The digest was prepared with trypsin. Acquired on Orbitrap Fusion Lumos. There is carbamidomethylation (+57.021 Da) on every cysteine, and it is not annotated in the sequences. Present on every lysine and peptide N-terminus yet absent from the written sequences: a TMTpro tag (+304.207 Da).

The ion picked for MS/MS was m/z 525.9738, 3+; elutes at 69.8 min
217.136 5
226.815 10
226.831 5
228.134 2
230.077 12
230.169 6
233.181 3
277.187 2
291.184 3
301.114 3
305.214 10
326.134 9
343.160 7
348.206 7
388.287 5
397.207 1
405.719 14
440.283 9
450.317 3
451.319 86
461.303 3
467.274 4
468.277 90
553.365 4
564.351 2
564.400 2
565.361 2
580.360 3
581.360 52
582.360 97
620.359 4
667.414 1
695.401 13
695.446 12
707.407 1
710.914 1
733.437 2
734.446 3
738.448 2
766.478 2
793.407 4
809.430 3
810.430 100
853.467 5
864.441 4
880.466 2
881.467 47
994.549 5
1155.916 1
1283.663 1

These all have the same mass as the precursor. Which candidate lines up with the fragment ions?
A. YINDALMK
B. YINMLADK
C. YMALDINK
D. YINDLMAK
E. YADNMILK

A, which is YINDALMK.

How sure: 0.99
Peak labels:
mz,ion
810.430,b4
582.360,y2
468.277,b1
451.319,y1
581.360,b2
881.467,b5
695.401,b3
695.446,y3
230.077,internal ND
305.214,whole tag
440.283,a1
343.160,internal IND
853.467,a5
994.549,b6
793.407,b4-NH3
553.365,a2
864.441,b5-NH3
301.114,internal NDA
228.134,internal IN
564.351,y2-H2O
766.478,y4
667.414,a3